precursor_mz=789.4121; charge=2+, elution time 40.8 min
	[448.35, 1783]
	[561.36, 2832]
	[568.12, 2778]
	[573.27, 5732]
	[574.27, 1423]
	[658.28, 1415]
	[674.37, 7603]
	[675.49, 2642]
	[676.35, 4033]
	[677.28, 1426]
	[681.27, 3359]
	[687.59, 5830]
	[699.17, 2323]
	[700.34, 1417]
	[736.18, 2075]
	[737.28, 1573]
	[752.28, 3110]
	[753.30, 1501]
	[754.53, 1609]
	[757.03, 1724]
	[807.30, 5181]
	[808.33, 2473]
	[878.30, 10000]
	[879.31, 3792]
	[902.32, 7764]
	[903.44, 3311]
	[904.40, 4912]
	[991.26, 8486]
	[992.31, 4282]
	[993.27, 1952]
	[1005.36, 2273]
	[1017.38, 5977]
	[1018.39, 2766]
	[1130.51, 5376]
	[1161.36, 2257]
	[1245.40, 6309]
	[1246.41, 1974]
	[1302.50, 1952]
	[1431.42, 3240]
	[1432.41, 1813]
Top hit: GFKDLDLDTPSIEK
ID confidence: 99%
Elemental formula: C70H112N16O25
Mass error: +7.1 ppm
Matched intensity: 58%
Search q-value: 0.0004
Source protein: Ryanodine receptor 2 (Ryr2, E9Q401)
Protein's organism: Mus musculus
Residues the ladder does not order: G1-F2, L7-D8, P10-I12
Annotation: 448.35 is b4, 561.36 is b5, 573.27 is y5, 574.27 is y5 M+1, 658.28 is b6-H2O, 674.37 is y6, 675.49 is y6 M+1, 676.35 is b6, 677.28 is b6 M+1, 687.59 is y12++, 902.32 is y8, 903.44 is y8 M+1, 904.40 is b8, 1005.36 is b9, 1017.38 is y9, 1018.39 is y9 M+1, 1130.51 is y10, 1245.40 is y11, 1246.41 is y11 M+1, 1302.50 is b12, 1431.42 is b13, 1432.41 is b13 M+1

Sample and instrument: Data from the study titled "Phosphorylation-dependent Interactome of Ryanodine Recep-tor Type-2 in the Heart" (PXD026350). The sample was obtained from Mus musculus. Sample conditions: material: heart ventricle lysate. Proteolysis was carried out with trypsin. Tandem mass spectra were obtained on LTQ Orbitrap Discovery by means of CID fragmentation. Fragment tolerance: 0.5 m/z.